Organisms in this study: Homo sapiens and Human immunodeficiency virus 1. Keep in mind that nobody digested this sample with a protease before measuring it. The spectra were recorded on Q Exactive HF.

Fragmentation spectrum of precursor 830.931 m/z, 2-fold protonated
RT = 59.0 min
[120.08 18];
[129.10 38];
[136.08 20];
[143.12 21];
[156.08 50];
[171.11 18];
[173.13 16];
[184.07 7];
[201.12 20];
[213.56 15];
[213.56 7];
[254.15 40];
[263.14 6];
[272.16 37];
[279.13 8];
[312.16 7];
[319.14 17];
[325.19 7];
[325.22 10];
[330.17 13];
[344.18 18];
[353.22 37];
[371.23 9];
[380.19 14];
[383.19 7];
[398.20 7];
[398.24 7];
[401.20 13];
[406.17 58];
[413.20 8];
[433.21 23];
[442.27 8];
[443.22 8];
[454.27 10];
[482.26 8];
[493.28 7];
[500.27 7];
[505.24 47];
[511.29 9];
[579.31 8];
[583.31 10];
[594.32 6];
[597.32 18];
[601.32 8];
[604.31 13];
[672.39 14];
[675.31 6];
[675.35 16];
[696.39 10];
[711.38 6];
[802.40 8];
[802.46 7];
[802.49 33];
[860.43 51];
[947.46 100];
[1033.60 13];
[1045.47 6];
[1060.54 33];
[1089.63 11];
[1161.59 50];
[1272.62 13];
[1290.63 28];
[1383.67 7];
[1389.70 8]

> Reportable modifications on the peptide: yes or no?
No, none.

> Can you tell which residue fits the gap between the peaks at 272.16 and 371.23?
The step is 99.07; valine (V) has residue mass 99.07 and matches it.

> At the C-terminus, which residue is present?
Histidine, symbol H.

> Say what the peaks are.
y_1 = 156.08, y_2 = 319.14, y_3 = 406.17, y_4 = 505.24, y_5 = 604.31, y_6 = 675.35, y_8 = 860.43, y_9 = 947.46, y_10 = 1060.54, y_11 = 1161.59, y_12 = 1290.63, y_13 = 1389.70, b_2 = 171.11, b_3 = 272.16, b_4 = 371.23, b_5 = 500.27, b_6 = 601.32, y_12-H2O = 1272.62, b_3-H2O = 254.15, b_4-H2O = 353.22, b_5-H2O = 482.26, b_6-H2O = 583.31, b_7-H2O = 696.39, a_2 = 143.12, VT-CO internal = 173.13, VT internal = 201.12, TVE-H2O internal = 312.16, TVE internal = 330.17, ETL internal = 344.18, QAVV internal = 398.24, imm. Y = 136.08

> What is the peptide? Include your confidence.
AVTVETLSGQAVVSYH, probability 99%